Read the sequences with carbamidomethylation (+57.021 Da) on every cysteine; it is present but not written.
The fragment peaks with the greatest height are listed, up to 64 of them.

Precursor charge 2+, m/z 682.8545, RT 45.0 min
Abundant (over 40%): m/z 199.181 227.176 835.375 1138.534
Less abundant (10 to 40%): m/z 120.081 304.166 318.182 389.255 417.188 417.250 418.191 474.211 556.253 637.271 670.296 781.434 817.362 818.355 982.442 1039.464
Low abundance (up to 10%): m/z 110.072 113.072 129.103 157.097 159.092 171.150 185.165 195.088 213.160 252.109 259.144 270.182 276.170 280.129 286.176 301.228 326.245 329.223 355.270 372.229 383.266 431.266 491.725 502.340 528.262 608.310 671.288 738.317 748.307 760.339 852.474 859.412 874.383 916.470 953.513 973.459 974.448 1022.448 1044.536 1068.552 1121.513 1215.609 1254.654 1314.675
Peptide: LIVGFPTYGHNF
Probability correct: 99%
Elemental formula: C67H93N15O16 | Calculated monoisotopic mass: 1363.6925 Da | Intensity explained: 77% | Protein's organism: Homo sapiens
Identified fragments:
| m/z | ion |
|---|---|
| 110.072 | imm H |
| 120.081 | imm F |
| 129.103 | internal-VG-CO |
| 157.097 | internal-VG |
| 185.165 | internal-IV-CO |
| 195.088 | internal-GH |
| 199.181 | a(2) |
| 213.160 | internal-IV |
| 227.176 | b(2) |
| 252.109 | internal-HN |
| 270.182 | internal-IVG |
| 280.129 | y(2) |
| 304.166 | internal-VGF |
| 326.245 | b(3) |
| 355.270 | a(4) |
| 383.266 | b(4) |
| 417.188 | y(3) |
| 417.250 | internal-IVGF |
| 418.191 | y(7)^2+ |
| 474.211 | y(4) |
| 491.725 | y(8)^2+ |
| 556.253 | internal-PTYGH |
| 637.271 | y(5) |
| 670.296 | internal-PTYGHN |
| 738.317 | y(6) |
| 817.362 | y(7)-H2O |
| 818.355 | y(7)-NH3 |
| 835.375 | y(7) |
| 982.442 | y(8) |
| 1039.464 | y(9) |
| 1121.513 | y(10)-NH3 |
| 1138.534 | y(10) |

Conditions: Organism of origin: Homo sapiens. Frag. method: HCD.